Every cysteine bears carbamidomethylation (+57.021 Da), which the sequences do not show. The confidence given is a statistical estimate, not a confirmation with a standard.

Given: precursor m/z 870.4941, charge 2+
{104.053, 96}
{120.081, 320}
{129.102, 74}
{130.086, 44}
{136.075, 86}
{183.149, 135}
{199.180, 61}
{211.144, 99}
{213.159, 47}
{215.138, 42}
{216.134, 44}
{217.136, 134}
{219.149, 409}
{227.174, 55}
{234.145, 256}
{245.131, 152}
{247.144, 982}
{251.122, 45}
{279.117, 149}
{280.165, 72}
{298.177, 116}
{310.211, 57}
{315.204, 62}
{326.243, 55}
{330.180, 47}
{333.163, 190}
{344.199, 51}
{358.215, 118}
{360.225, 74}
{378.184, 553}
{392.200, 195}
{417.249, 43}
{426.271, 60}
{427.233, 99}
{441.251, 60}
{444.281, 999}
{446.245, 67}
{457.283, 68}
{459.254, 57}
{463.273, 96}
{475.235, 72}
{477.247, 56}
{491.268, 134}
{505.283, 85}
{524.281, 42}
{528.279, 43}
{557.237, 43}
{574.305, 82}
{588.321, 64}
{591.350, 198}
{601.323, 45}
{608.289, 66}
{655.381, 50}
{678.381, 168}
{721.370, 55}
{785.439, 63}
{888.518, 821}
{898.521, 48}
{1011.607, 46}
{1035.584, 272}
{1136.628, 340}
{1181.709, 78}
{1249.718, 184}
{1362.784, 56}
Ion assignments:
* 234.145 = y2 +SK
* 444.281 = y4 +PI
* 591.350 = y5 +F
* 678.381 = y6 +S
* 888.518 = y8 +PL
* 1035.584 = y9 +F
* 1136.628 = y10 +T
* 1249.718 = y11 +L
* 247.144 = b2 +VF
* 378.184 = b3 +M
* 491.268 = b4 +L
* 129.102 = y1-H2O
* 130.086 = y1-NH3
* 216.134 = y2-H2O
* 426.271 = y4-H2O
* 219.149 = a2
* 463.273 = a4
* 183.149 = internal PL-CO
* 199.180 = internal LL-CO
* 211.144 = internal PL
* 215.138 = internal LT
* 217.136 = internal ML-CO
* 227.174 = internal LL
* 245.131 = internal ML
* 251.122 = internal FM-CO
* 279.117 = internal FM
* 280.165 = internal PLS-H2O
* 298.177 = internal PLS
* 358.215 = internal MLL
* 392.200 = internal FML
* 505.283 = internal FMLL
* 655.381 = internal PLSFPI
* 104.053 = M immonium
* 120.081 = F immonium
Proposed sequence: VFMLLTFPLSFPISK, almost certain
Mods: none
Molecular formula: C87H134N16O19S
Precursor mass error: +0.3 ppm
Organism: Mus musculus
Precursor neutral mass: 1738.974 Da

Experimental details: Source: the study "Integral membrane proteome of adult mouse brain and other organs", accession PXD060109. Species sampled: Mus musculus. Conditions of this sample: genotype: wild type; material: intestine; extract: integral membrane fraction (carbonate-extracted); time: adult. Proteolysis: trypsin.